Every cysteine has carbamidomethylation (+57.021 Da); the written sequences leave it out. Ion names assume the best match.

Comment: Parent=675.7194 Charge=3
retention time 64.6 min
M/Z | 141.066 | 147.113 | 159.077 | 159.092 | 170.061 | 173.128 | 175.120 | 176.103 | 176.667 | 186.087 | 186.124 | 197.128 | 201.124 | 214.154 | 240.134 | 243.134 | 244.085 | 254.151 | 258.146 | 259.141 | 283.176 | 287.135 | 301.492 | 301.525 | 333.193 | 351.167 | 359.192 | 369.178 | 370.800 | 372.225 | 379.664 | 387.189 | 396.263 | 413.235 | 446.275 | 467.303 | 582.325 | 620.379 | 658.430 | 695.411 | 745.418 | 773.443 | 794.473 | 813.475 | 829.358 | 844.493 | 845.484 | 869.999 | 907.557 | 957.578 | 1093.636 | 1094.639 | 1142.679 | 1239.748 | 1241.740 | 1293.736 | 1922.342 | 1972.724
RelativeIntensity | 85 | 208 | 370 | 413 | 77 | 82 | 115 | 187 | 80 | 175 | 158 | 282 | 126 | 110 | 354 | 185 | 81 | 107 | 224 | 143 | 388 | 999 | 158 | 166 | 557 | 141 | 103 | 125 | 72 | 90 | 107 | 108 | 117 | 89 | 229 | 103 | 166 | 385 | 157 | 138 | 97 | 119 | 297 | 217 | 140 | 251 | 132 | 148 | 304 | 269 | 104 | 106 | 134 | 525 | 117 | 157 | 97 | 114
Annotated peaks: b3 287.135, y2 333.193, y11 1239.748, imm W 159.092, internal PGK 283.176, y11++ 620.379, b2 159.077, internal IGS-H2O 240.134, y8 957.578, y7 844.493, y3 446.275, internal IGS 258.146, y15++ 813.475, y1 147.113, internal LE 243.134, internal GQ 186.087, b12-H2O++ 582.325, internal GK 186.124, y5 658.430, a3 259.141, internal SL 201.124, internal PGKL 396.263, internal GSLE 387.189, b2-H2O 141.066, internal SL-CO 173.128
Rank 1: TGQIGSLEPGKLADLVLWK (99%)
Modified residues: none | Elemental formula: C93H153N23O27 | Calculated monoisotopic mass: 2024.1306 Da | Precursor error: +2.8 ppm | Matched intensity: 61% | Measured neutral mass: 2024.136 Da

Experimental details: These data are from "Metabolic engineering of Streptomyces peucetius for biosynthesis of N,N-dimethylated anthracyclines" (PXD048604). The biological material was derived from Streptomyces peucetius subsp. caesius. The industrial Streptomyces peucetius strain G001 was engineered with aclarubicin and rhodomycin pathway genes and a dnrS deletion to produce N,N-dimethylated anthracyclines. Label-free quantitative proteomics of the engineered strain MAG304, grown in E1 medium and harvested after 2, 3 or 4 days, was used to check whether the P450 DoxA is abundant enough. Proteolysis was carried out with trypsin. Spectra from Q Exactive HF, fragmentation method HCD.